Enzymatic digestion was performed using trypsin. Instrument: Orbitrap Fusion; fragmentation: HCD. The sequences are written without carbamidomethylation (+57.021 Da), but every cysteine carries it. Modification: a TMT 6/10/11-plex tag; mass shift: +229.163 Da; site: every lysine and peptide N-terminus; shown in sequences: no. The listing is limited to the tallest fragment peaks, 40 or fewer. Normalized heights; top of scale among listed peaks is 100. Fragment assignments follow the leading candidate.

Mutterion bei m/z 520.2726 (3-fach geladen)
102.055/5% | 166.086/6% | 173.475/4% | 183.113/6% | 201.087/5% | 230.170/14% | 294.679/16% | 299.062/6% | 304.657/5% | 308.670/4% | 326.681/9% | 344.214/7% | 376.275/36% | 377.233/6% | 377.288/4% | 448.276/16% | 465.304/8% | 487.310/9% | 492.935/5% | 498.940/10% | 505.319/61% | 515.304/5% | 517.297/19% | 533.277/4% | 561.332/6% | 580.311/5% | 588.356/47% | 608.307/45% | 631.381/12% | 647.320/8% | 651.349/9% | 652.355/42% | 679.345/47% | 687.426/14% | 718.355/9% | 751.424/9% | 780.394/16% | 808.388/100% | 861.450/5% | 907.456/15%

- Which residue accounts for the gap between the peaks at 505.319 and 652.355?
  Taking the difference yields 147.036, in agreement with methionine (M) with oxidation, residue mass 147.035.

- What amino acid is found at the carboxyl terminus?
  Residue: lysine (K).

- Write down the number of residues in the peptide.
  9 residues.

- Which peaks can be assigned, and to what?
  376.275 -> y_1, 505.319 -> y_2, 652.355 -> y_3, 326.681 -> y_3²⁺, 751.424 -> y_4, 448.276 -> b_2, 608.307 -> b_3, 679.345 -> b_4, 808.388 -> b_5, 907.456 -> b_6, 487.310 -> y_2-H2O, 588.356 -> y_3-CH4SO, 687.426 -> y_4-CH4SO, 580.311 -> a_3, 651.349 -> a_4, 780.394 -> a_5, 498.940 -> precursor-CH4SO³⁺, 201.087 -> internal AE, 102.055 -> imm E, 230.170 -> tag ion

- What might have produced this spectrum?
  1. FACAEVM[+15.9949]EK (confidence 99%)

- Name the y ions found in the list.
  y1, y2, y3 and y4.

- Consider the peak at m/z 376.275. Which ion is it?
  That peak, m/z 376.275, is y_1: the last residue (K), charge 1+.

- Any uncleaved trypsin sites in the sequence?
  No missed cleavages.

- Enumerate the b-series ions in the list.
  b2, b3, b4, b5 and b6.